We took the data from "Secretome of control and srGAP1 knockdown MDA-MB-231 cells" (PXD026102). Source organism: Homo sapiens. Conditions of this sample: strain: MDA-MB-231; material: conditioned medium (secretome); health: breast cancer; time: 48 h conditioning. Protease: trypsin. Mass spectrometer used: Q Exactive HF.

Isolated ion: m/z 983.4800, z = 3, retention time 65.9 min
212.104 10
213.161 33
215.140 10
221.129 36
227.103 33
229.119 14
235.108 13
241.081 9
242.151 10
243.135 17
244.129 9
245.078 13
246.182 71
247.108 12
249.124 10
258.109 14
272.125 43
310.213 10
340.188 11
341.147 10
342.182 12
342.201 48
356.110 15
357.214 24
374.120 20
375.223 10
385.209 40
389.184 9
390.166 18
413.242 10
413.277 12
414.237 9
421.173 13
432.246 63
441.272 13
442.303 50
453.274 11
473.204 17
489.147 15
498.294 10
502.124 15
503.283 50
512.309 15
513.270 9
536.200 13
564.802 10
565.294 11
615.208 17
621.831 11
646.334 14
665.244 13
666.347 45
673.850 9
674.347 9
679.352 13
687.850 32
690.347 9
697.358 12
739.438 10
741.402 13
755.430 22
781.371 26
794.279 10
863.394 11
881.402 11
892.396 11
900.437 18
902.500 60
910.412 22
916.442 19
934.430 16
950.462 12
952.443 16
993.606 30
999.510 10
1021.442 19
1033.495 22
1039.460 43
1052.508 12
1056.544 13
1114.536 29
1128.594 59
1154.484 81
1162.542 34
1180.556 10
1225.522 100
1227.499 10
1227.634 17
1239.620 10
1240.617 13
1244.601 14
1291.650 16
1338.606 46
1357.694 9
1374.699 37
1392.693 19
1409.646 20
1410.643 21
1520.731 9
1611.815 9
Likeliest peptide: VLEVAKDFPEYTFAIADEEDYAGEVK
Reliability: 99%
PTMs: none
Monoisotopic mass: 2947.4015 Da
Mass error: +5.6 ppm
Explained intensity: 61%
Cleavages seen: 20 of 25
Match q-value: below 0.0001
From protein: Protein disulfide-isomerase A4 (PDIA4, P13667)
Taxon: Homo sapiens
Neutral mass: 2947.418 Da
Order not fixed by the main ion series: V1-L2, K6-D7, P9-E10, T12-F13, V25-K26
Annotated peaks:
ion	m/z
b2	213.16
int. LE-CO	215.14
int. TF-CO	221.13
int. PE	227.10
int. EV	229.12
int. YA	235.11
int. LE	243.14
int. KD	244.13
int. DE	245.08
y2	246.18
int. TF	249.12
int. AGE	258.11
b3	342.20
int. DEE-H2O	356.11
y3-H2O	357.21
int. DEE	374.12
y3	375.22
int. PEY	390.17
int. LEVA	413.24
a4	413.28
y4-H2O	414.24
int. YAGE	421.17
y4	432.25
b4	441.27
int. DEED	489.15
y5	503.28
b5	512.31
b10++	564.80
b11++	646.33
y6	666.35
b12-H2O++	687.85
b7	755.43
y7	781.37
b8	902.50
y8	910.41
y9-H2O	1021.44
y9	1039.46
b10	1128.59
y10	1154.48
y11	1225.52
b11	1291.65
y12	1338.61
b12-H2O	1374.70
y13	1409.65
y13 M+1	1410.64